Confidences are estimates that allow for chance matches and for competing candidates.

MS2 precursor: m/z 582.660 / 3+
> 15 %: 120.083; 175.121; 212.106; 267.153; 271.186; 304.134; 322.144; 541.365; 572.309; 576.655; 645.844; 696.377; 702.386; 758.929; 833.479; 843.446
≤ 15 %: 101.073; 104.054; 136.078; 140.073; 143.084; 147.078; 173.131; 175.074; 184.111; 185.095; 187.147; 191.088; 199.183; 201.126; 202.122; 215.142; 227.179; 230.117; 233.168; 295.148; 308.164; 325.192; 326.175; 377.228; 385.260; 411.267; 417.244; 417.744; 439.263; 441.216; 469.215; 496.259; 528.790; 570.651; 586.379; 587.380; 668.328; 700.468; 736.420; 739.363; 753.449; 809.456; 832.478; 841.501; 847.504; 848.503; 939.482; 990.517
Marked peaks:
- 175.121: y1 +R
- 541.365: y4 +PIR
- 271.186: y4^2
- 753.449: y6 +PD
- 377.228: y6^2
- 528.790: y9^2 +ATM
- 572.309: y10^2 +S
- 645.844: y11^2 +F
- 702.386: y12^2 +L
- 758.929: y13^2 +L
- 809.456: y14^2 +T
- 230.117: b2 +QT
- 736.420: y6-17
- 212.106: b2-18
- 325.192: b3-18
- 326.175: b3-17
- 439.263: b4-17
- 101.073: a1
- 202.122: a2
- 576.655: parent-18^3
- 187.147: int TL-28
- 199.183: int LL-28
- 215.142: int TL
- 227.179: int LL
- 104.054: immonium M
- 120.083: immonium F
Suggested sequence: QTLLFSATMPDPIRR
Estimated confidence: high
Modifications: none
Formula: C77H128N22O22S
Matched intensity: 57%
Bonds covered: 9 of 14
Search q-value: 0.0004
Source protein: DEAD-box ATP-dependent RNA helicase CshA (cshA, A0A2X0QDV6)
Location: 177-191
Species: Brochothrix thermosphacta
Probable second peptide in the scan: SSFFISSFSR, charge 2, m/z 582.80; its peaks: b2 175.074, b3 322.144, b4 469.215, y4 496.259, y6 696.377, y7 843.446, y8 990.517

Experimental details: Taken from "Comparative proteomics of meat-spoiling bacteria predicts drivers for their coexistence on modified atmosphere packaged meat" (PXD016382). Proteolysis: trypsin. Instrument: Q Exactive HF-X (fragmentation by HCD).